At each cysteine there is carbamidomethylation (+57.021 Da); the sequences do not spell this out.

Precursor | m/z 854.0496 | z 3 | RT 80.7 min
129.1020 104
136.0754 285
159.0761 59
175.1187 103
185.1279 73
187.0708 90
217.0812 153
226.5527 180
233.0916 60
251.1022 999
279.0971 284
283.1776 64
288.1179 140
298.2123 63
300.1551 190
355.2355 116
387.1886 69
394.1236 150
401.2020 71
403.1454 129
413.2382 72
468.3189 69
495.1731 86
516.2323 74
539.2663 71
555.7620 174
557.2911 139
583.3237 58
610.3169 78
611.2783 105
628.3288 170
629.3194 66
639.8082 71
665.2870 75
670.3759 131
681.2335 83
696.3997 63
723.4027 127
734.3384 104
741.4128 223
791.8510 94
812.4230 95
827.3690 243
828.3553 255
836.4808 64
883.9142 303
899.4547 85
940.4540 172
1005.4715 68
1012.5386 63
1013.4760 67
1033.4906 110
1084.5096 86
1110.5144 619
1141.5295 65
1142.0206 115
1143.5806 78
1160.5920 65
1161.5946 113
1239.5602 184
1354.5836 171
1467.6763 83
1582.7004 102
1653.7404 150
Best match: DYDTGEIIADLDEPGKYCCVAR (very high, 99%)
Modifications: only the fixed ones
Calculated monoisotopic mass: 2559.1258 Da
Error: +0.5 ppm
Protein match: GTPase Obg (obg, H9U9X2)
Protein positions: 101-122
Protein's organism: Fervidobacterium pennivorans
Observed mass: 2559.127 Da
Identified fragments:
129.1020 104 ?
136.0754 285 Y immonium
159.0761 59 internal TG
175.1187 103 y1
185.1279 73 internal IA
187.0708 90 internal GE
217.0812 153 internal DT
226.5527 180 ?
233.0916 60 ?
251.1022 999 a2
279.0971 284 b2
283.1776 64 internal PGK
288.1179 140 internal TGE
298.2123 63 internal IIA
300.1551 190 internal GEI
355.2355 116 ?
387.1886 69 ?
394.1236 150 b3
401.2020 71 internal TGEI
403.1454 129 internal DTGE
413.2382 72 internal GEII
468.3189 69 ?
495.1731 86 b4
516.2323 74 ?
539.2663 71 ?
555.7620 174 y9^2
557.2911 139 ?
583.3237 58 ?
610.3169 78 ?
611.2783 105 y10-H2O^2
628.3288 170 ?
629.3194 66 ?
639.8082 71 ?
665.2870 75 y5
670.3759 131 ?
681.2335 83 b6
696.3997 63 ?
723.4027 127 ?
734.3384 104 y12^2
741.4128 223 ?
791.8510 94 y13^2
812.4230 95 ?
827.3690 243 y14^2
828.3553 255 y6
836.4808 64 ?
883.9142 303 y15^2
899.4547 85 ?
940.4540 172 y16^2
1005.4715 68 ?
1012.5386 63 ?
1013.4760 67 y8
1033.4906 110 y18^2
1084.5096 86 ?
1110.5144 619 y9
1141.5295 65 y20^2
1142.0206 115 ?
1143.5806 78 ?
1160.5920 65 ?
1161.5946 113 ?
1239.5602 184 y10
1354.5836 171 y11
1467.6763 83 y12
1582.7004 102 y13
1653.7404 150 y14

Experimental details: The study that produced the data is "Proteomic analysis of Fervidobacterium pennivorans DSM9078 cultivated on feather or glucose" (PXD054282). Derived from Fervidobacterium pennivorans DSM 9078. Experimental condition: strain: DSM 9078; genome: CP003260. enzyme=trypsin. For these measurements the instrument was Orbitrap Exploris 480.